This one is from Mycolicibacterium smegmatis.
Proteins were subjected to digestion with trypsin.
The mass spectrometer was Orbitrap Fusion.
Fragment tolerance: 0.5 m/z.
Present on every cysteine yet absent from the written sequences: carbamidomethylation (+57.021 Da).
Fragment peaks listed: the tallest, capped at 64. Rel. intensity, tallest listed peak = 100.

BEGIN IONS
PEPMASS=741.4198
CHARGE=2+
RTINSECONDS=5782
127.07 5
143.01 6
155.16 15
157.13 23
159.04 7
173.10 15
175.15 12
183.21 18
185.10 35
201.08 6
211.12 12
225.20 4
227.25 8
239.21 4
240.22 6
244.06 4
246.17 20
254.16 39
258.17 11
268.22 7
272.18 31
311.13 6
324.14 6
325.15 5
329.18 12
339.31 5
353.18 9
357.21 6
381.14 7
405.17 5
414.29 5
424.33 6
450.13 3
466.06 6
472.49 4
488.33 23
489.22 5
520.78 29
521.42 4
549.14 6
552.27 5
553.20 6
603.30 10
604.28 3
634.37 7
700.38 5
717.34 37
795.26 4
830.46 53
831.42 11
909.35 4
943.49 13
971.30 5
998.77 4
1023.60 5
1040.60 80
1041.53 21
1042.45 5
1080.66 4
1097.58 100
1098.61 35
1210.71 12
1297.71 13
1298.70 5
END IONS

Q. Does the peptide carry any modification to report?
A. No, none to report.

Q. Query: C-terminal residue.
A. Residue: arginine (R).

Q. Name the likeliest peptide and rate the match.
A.
1. LASLGPLLNDLEAR - almost certain

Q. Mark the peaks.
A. a2 or y1-H2O 157.13 | y1 175.15 | b2 185.10 | y2 246.17 | b3-H2O 254.16 | b3 272.18 | a5 414.29 | b5-H2O 424.33 | y8++ 472.49 | y4 488.33 | y4 isotope 489.22 | y9++ 520.78 | y5 603.30 | y5 isotope 604.28 | b7-H2O 634.37 | y6-NH3 700.38 | y6 717.34 | y7 830.46 | y7 isotope 831.42 | y8 943.49 | y9-NH3 1023.60 | y9 1040.60 | y9 isotope 1041.53 | y10-NH3 1080.66 | y10 1097.58 | y10 isotope 1098.61 | y11 1210.71 | y12 1297.71 | y12 isotope 1298.70

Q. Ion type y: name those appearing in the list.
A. y1, y2, y4, y5, y6, y7, y8, y9, y10, y11 and y12.

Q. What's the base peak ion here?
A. The identity of the m/z 1097.58 peak is y10: the last 10 residues (GPLLNDLEAR), charge 1+.